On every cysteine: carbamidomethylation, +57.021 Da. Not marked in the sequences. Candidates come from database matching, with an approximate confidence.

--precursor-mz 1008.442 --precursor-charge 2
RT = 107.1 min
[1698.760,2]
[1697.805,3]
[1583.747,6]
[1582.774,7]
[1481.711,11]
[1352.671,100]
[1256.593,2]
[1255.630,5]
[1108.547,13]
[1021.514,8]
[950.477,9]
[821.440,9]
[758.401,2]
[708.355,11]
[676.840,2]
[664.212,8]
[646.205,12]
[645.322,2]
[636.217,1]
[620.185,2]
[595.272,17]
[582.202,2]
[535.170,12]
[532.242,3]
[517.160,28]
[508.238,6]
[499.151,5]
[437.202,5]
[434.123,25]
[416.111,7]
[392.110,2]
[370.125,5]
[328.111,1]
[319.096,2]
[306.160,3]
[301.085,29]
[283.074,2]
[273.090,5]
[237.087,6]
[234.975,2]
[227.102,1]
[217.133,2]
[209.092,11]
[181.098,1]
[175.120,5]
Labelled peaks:
mz,ion
175.120,y1
209.092,internal-EP-H2O
227.102,internal-EP
301.085,b2-H2O
306.160,y2
319.096,b2
370.125,b3-CH4SO
416.111,b3-H2O
434.123,b3
437.202,y3
508.238,y4
517.160,b4-H2O
532.242,internal-PFSAE
535.170,b4
595.272,y5
636.217,a5
645.322,internal-PFSAEL
646.205,b5-H2O
664.212,b5
676.840,y12^2
708.355,y6
821.440,y7
950.477,y8
1021.514,y9
1108.547,y10
1255.630,y11
1352.671,y12
1481.711,y13
1582.774,y14
1697.805,y15
Sequence: (+42.01)-M(+15.99)EDTEPFSAELLSAMMR - fairly high, 85% or something else - very low, 15%
Modifications: acetylation on the N-terminus and oxidation on M1
Elemental formula: C84H134N20O31S3
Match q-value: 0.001

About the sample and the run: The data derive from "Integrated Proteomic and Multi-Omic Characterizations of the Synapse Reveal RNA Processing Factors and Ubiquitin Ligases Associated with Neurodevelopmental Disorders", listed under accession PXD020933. Organisms in this study: Homo sapiens and Mus musculus. Sample conditions: strain: hiPSC-derived induced neurons; material: induced neurons; time: 3 weeks; extract: postsynaptic density fraction. Digest: trypsin. Spectra were recorded on Q Exactive using HCD fragmentation.